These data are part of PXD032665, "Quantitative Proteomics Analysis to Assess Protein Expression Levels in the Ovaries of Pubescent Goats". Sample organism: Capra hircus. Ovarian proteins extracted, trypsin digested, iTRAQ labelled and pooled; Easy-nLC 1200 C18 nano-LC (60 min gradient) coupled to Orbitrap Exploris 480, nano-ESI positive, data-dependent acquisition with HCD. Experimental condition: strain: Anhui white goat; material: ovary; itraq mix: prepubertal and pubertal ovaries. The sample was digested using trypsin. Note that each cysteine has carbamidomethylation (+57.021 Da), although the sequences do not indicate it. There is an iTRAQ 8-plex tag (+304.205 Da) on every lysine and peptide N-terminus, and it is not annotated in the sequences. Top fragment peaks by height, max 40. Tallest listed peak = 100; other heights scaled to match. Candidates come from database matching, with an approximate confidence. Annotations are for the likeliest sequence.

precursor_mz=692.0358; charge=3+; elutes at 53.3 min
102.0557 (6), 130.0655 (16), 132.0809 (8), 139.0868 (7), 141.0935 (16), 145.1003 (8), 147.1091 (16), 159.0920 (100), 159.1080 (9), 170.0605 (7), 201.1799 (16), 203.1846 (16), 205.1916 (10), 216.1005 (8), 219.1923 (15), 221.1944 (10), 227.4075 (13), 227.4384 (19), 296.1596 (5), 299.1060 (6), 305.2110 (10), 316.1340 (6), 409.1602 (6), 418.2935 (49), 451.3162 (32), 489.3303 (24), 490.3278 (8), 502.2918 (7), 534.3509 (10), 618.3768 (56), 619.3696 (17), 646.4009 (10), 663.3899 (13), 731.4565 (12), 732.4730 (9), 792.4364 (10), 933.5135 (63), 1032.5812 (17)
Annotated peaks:
451.3162 y1
418.2935 b1
489.3303 b2
618.3768 b3
731.4565 b4
933.5135 b6
1032.5812 b7
534.3509 y2-CH4SO
663.3899 y3-CH4SO
792.4364 y4-CH4SO
102.0557 imm E
159.0920 imm W
305.2110 tag ion
Candidates, best first:
* LAEISDVWEEM(ox)K (prob. 0.99)
Mass error: -2.8 ppm | Share of listed intensity explained: 60% | Bonds covered: 7 of 11 | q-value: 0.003 | Protein match: Spectrin beta chain (SPTBN1, A0A8C2XT25) | Protein's organism: Capra hircus | Order not shown by the fragments: S5-D6, W8-M11